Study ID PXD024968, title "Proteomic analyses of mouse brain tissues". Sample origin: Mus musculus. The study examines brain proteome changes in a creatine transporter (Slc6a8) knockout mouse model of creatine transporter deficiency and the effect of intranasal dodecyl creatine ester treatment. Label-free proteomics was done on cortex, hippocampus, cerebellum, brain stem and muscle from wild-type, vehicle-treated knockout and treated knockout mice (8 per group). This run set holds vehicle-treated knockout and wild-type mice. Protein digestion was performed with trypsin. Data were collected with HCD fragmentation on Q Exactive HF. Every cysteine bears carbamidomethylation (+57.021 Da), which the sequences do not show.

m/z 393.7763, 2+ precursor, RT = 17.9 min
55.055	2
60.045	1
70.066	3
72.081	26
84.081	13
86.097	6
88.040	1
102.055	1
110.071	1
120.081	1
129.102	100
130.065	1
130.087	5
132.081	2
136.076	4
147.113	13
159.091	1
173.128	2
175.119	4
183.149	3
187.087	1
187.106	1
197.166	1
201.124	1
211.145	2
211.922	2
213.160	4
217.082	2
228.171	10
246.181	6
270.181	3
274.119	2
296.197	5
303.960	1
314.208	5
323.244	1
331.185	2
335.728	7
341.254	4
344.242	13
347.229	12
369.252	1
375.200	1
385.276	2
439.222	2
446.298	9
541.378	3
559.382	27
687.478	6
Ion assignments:
- 147.113: y1 +K
- 246.181: y2 +V
- 347.229: y3 +T
- 446.298: y4 +V
- 559.382: y5 +I
- 687.478: y6 +K
- 344.242: y6 2+
- 228.171: b2 +VK
- 341.254: b3 +I
- 129.102: y1-H2O
- 130.087: y1-NH3
- 335.728: y6-NH3 2+
- 211.145: b2-NH3
- 323.244: b3-H2O
- 173.128: internal VT-CO
- 201.124: internal VT
- 213.160: internal IV
- 296.197: internal IVT-H2O
- 314.208: internal IVT
- 72.081: immonium V
- 84.081: immonium K-NH3
- 86.097: immonium L/I
Suggested sequence: VKIVTVK, very strong
Modified residues: none | Share of listed intensity explained: 85% | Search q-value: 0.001 | Source protein: Phosphoglucomutase-1 (Pgm1, Q9D0F9) | Residues: 2-8 | Residues whose order the peaks leave open: none